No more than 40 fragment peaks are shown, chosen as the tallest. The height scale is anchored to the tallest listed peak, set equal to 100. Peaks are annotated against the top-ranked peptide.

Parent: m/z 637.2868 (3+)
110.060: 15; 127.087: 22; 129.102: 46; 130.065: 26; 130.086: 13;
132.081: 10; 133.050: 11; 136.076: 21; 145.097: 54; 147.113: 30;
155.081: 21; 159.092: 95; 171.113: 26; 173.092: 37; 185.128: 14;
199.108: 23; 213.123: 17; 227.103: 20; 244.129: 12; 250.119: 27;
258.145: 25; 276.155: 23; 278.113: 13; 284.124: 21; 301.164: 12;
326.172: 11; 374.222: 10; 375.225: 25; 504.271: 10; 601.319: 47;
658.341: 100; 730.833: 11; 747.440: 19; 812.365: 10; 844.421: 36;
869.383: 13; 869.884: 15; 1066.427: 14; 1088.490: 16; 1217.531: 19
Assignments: y1-H2O at 129.10 | y1-NH3 at 130.09 | immonium Y at 136.08 | a2 at 145.10 | y1 at 147.11 | b2-H2O at 155.08 | immonium W at 159.09 | b2 at 173.09 | int PE-CO at 199.11 | int PE at 227.10 | int DK at 244.13 | int NY-CO at 250.12 | y2-H2O at 258.15 | y2 at 276.16 | int NY at 278.11 | int GPE at 284.12 | y5²⁺ at 301.16 | int PEV at 326.17 | y3 at 375.23 | y4 at 504.27 | y5 at 601.32 | y6 at 658.34 | y12²⁺ at 730.83 | y13²⁺ at 812.37 | y7 at 844.42 | y14²⁺ at 869.38 | y14²⁺+i at 869.88 | b9 at 1066.43 | y9 at 1088.49 | y10 at 1217.53
Top candidate: ATNYDKEDEWGPEVEK (0.99)
PTMs: none | Share of listed intensity explained: 83% | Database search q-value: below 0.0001 | Order not shown by the fragments: A1-T2, D5-K6, D8-E9

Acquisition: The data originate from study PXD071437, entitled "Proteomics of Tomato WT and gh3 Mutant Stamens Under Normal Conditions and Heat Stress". Sample from Solanum lycopersicum. Proteomes of tomato Micro-Tom wild type and gh3 mutant stamens are compared. Stamens from 10 mm buds were sampled under normal conditions and after 5 days of heat stress. The design tests genotype and heat effects. Experimental condition: strain: Micro-Tom; material: stamens from 10 mm floral buds. Protein cleavage by trypsin. Data were collected on Q Exactive.